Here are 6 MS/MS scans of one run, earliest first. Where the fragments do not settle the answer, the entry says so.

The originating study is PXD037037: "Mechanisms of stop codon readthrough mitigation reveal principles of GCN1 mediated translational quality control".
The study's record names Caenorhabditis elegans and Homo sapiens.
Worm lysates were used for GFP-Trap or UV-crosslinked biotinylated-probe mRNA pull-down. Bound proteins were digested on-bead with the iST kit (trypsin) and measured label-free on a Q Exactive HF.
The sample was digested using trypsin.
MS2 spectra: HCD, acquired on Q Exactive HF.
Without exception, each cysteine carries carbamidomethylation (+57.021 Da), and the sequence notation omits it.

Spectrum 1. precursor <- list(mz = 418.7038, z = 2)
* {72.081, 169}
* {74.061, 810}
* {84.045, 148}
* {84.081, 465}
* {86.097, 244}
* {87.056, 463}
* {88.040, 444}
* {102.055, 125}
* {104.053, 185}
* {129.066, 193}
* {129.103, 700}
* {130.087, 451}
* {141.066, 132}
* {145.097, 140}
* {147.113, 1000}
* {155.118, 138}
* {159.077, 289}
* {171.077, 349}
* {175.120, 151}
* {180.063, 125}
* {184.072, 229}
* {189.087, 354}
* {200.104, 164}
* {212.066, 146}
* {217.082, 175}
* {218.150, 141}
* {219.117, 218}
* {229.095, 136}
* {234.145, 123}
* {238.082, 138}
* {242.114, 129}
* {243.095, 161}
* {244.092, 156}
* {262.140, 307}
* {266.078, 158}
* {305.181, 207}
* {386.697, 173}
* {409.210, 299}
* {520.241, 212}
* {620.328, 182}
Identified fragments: y1 +K 147.11; y2 +A 218.15; y3 +S 305.18; y6 +SDL 620.33; b2 +TD 217.08; y1-H2O 129.10; y1-NH3 130.09; a1 74.06; a2 189.09; imm. K-NH3 84.08; imm. L/I 86.10; imm. D 88.04
Potential peptides: {"TDSDLSAK": "65%"}

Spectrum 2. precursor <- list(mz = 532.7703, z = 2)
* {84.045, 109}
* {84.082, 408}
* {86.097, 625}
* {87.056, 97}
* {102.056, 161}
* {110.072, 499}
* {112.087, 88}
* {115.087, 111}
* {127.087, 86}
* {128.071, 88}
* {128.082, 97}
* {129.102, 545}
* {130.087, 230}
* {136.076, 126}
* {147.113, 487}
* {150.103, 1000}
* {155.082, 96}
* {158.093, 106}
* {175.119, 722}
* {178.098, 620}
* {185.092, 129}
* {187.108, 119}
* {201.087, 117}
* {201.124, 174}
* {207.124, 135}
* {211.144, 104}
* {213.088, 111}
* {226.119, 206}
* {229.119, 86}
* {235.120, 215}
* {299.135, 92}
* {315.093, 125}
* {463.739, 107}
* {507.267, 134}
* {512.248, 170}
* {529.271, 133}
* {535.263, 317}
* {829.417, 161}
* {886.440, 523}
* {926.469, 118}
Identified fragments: none
Potential peptides: no peptide assigned

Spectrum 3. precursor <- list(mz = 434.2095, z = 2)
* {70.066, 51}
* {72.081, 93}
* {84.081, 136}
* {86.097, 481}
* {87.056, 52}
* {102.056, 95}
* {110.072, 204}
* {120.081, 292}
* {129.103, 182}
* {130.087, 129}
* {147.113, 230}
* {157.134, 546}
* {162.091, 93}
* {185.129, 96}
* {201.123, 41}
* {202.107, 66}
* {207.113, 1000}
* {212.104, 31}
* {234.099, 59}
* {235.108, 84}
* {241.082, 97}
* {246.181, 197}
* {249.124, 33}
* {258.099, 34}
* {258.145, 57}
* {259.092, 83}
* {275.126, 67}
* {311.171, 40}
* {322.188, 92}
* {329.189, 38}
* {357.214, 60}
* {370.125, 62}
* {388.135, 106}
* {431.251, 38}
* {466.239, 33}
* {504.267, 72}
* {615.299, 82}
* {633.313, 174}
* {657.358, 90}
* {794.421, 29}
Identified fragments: y1 +K 147.11; y2 +V 246.18; y4 +EE 504.27; y5 +E 633.31; b2 +SF 235.11; y1-H2O 129.10; y1-NH3 130.09; y3-H2O 357.21; y5-H2O 615.30; a2 207.11; EE-H2O internal 241.08; EE internal 259.09; EEE-H2O internal 370.13; EEE internal 388.14; imm. V 72.08; imm. K-NH3 84.08; imm. E 102.06; imm. F 120.08
Potential peptides: {"SFEEEVK": "70%"}

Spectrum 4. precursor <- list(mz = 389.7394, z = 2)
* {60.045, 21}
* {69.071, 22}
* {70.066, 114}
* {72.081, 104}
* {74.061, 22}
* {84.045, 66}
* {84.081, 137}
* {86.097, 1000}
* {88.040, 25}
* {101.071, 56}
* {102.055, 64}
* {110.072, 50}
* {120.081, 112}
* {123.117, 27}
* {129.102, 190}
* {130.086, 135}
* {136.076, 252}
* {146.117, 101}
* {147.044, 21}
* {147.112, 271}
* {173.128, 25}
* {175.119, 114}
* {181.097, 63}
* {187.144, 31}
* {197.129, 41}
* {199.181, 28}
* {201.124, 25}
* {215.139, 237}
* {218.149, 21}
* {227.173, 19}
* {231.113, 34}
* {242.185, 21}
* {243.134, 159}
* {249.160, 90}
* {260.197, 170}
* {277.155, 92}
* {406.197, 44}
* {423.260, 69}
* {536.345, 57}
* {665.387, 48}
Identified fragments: none
Potential peptides: no reliable match

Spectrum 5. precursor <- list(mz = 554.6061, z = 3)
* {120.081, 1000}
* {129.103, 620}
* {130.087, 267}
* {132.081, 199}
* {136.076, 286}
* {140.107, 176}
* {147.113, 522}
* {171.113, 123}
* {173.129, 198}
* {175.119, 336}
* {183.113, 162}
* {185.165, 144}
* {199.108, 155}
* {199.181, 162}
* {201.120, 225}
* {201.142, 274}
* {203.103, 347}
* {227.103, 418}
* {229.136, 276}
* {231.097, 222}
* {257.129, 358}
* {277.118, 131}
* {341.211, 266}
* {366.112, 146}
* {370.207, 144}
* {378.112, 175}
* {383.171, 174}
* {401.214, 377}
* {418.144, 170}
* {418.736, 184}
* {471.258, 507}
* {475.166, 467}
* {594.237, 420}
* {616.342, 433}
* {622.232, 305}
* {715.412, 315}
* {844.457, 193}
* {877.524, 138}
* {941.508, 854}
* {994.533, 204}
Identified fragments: none
Potential peptides: unknown

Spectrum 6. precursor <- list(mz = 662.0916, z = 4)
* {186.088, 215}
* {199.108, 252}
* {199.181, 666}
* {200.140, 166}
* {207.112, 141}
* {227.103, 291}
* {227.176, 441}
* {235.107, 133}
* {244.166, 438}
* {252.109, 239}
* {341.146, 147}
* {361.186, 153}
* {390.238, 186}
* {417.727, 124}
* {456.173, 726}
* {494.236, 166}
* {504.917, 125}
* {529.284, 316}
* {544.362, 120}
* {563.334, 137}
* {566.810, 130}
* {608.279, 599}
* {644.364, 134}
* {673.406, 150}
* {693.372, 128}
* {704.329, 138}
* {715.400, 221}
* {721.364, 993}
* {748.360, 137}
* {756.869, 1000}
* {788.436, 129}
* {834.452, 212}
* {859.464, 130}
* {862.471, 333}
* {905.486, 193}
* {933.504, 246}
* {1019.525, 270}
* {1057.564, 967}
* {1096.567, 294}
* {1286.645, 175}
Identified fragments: none
Potential peptides: no confident match
A peptide near this m/z would explain some peaks: LLYAFAEATVPK (2+, m/z 661.87): b2 227.18; y2 244.17; b3 390.24; y6 644.36; y7 715.40; y8 862.47; y9 933.50; y10 1096.57